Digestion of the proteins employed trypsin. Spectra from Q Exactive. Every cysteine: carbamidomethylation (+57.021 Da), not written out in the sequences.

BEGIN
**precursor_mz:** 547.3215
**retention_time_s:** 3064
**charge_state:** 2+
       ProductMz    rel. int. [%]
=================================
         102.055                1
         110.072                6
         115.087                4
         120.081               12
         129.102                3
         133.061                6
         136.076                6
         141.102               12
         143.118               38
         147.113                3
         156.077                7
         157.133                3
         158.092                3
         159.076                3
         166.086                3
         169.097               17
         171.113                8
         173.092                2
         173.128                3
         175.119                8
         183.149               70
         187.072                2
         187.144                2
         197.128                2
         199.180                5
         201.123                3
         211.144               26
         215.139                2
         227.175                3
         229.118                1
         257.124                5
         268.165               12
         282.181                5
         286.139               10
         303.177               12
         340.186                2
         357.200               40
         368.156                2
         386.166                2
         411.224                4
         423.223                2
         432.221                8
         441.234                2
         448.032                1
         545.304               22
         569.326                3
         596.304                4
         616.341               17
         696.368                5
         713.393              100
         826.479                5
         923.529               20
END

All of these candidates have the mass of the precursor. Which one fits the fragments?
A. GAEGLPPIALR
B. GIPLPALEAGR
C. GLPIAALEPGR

Option: B; peptide: GIPLPALEAGR.

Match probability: 0.99
Peaks accounted for:
713.393: y(7)
183.149: int IP-28
357.200: y(7)^2
143.118: a(2)
211.144: int IP
545.304: y(5)
923.529: y(9)
616.341: y(6)
169.097: int PA
268.165: b(3)
141.102: int PA-28
303.177: y(3)
175.119: y(1)
432.221: y(4)
171.113: b(2)
826.479: y(8)
696.368: y(7)-17
282.181: int LPA
411.224: int PALE
158.092: y(1)-17
102.055: immonium E